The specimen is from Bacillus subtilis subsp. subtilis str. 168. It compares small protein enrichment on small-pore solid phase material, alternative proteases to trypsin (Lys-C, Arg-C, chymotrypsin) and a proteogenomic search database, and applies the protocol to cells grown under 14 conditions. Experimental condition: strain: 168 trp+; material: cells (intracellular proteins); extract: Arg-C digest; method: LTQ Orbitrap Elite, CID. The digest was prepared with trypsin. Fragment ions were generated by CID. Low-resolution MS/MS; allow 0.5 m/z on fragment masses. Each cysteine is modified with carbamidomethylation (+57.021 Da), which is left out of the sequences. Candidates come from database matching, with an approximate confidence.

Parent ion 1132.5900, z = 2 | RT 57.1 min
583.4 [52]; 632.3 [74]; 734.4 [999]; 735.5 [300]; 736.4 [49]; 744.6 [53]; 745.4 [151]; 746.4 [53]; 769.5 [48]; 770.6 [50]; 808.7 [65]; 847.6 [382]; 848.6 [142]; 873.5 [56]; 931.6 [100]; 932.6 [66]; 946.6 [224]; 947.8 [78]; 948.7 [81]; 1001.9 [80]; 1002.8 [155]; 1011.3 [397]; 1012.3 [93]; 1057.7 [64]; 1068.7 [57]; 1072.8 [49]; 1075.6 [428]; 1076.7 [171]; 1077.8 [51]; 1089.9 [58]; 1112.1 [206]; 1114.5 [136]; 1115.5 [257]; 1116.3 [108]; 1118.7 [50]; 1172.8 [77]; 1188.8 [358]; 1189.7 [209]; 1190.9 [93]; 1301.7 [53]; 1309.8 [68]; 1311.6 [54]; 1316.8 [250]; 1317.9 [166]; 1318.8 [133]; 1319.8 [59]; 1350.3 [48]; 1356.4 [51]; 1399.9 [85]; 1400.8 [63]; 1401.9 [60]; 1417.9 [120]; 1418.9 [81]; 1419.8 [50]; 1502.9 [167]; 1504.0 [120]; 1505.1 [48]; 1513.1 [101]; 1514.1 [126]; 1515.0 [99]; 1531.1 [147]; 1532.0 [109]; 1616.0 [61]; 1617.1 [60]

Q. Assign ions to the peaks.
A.
  632.3 b5-17
  734.4 y6
  735.5 y6 M+1
  744.6 b6-18
  745.4 b6-17
  746.4 b6-17 M+1
  808.7 y13^2+
  847.6 y7
  848.6 y7 M+1
  931.6 b7-17
  932.6 b7-17 M+1
  946.6 y8
  947.8 y8 M+1
  948.7 b7
  1011.3 y16^2+
  1057.7 y9-18
  1068.7 y17^2+
  1075.6 y9
  1172.8 b9-17
  1188.8 y10
  1301.7 b10-17
  1316.8 y11
  1317.9 y11 M+1
  1318.8 b10
  1319.8 b10 M+1
  1399.9 b11-18
  1417.9 b11
  1418.9 b11 M+1
  1502.9 y12
  1504.0 y12 M+1
  1531.1 b12
  1532.0 b12 M+1
  1616.0 y13
  1617.1 y13 M+1

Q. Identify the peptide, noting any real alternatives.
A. QDYLELWKLEVLPGYQNR
Estimated confidence: near certain, 99%
Competing matches: none in contention

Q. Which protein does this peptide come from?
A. Uncharacterized N-acetyltransferase YlbP (ylbP, O34468), residues 77 to 94.